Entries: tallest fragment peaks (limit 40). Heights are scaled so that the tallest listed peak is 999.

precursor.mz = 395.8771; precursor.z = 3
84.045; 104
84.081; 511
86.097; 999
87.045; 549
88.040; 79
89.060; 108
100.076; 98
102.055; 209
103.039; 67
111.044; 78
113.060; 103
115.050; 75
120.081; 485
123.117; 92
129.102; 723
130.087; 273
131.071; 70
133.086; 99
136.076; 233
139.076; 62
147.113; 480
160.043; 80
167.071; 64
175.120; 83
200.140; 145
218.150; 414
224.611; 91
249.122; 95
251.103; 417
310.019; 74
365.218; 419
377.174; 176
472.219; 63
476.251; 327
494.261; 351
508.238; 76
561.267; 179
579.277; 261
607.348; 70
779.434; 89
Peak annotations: y1 +K (147.113), y2 +A (218.150), y3 +F (365.218), y4 +E (494.261), y5 +L (607.348), y7 +TA (779.434), b4 (508.238), b5 +A (579.277), y1-H2O (129.102), y1-NH3 (130.087), y2-H2O (200.140), y4-H2O (476.251), b5-H2O (561.267), a1 (88.040), a2 (251.103), imm. E-H2O (84.045), imm. K-NH3 (84.081), imm. L/I (86.097), imm. E (102.055), imm. F (120.081), imm. Y (136.076)
Candidate: DYKTALEFAK
Match probability: 99%
PTMs: none | Formula: C55H84N12O17 | Calculated monoisotopic mass: 1184.6077 Da | Error: +1.5 ppm | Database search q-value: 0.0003 | From protein: Inosine-5'-monophosphate dehydrogenase 3 (IMD3, P50095) | Position in protein: 6-15 | Order not fixed by the main ion series: D1-K3

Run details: The study's record names Chlamydomonas reinhardtii and Saccharomyces cerevisiae. Recorded for this sample: material: cell lysate; medium: full medium with 2% glucose; extract: GFP-Trap co-immunoprecipitation, on-bead tryptic digest. Peptides were generated by digestion with trypsin. The data come from Q Exactive HF. Note that fragments of known charge are reported as if singly charged.